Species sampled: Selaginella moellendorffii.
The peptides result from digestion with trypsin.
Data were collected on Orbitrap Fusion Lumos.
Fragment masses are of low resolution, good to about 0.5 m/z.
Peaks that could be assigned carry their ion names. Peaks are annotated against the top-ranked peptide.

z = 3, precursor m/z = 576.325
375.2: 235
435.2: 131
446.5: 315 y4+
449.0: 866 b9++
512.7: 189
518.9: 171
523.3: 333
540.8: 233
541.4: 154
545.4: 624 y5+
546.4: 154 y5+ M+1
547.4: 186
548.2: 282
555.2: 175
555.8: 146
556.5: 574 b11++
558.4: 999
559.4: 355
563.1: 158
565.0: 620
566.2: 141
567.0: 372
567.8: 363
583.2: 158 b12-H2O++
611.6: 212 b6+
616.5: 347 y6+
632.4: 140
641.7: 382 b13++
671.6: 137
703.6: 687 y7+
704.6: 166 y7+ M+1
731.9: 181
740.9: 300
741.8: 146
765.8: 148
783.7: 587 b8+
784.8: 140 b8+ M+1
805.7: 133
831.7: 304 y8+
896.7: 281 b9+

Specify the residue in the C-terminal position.
K, that is, lysine.

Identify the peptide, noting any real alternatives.
LPSDVVTAIQSAVADLK
Assignment confidence: 99%

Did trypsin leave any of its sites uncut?
There are none.